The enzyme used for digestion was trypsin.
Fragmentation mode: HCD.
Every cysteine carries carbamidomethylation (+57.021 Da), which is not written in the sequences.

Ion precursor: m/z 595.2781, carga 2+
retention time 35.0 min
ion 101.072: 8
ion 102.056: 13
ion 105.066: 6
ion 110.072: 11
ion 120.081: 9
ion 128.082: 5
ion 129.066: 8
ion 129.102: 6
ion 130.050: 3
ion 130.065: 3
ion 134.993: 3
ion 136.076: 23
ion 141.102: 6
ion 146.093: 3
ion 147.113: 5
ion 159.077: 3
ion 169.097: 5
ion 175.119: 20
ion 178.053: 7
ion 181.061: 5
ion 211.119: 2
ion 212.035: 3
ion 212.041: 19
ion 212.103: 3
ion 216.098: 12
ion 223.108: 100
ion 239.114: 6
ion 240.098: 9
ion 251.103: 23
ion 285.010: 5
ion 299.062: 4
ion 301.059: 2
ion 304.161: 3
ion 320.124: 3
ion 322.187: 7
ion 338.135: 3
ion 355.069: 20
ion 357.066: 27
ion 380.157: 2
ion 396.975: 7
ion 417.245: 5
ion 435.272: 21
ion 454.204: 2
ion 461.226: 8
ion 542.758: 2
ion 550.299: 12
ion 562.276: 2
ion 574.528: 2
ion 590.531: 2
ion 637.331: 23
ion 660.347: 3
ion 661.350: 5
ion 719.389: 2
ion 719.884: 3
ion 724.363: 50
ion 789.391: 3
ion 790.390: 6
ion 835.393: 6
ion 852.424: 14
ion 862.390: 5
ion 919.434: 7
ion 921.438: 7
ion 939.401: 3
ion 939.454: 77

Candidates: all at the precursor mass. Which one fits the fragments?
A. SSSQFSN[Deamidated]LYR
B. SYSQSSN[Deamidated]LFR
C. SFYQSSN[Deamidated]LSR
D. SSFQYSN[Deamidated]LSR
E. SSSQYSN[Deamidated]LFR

Selected: B, SYSQSSN[Deamidated]LFR. The b and y ion matches total 1 for A, 10 for B, 1 for C, 1 for D and 5 for E.

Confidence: 0.99
Interpreted peaks: immonium Q at 101.072, immonium F at 120.081, immonium Y at 136.076, y1 at 175.119, int SQ at 216.098, a2 at 223.108, b2 at 251.103, b3-H2O at 320.124, y2 at 322.187, b3 at 338.135, y3 at 435.272, y8-H2O++ at 461.226, y9-H2O++ at 542.758, y4 at 550.299, y5 at 637.331, y6 at 724.363, y7-NH3 at 835.393, y7 at 852.424, y8-H2O at 921.438, y8 at 939.454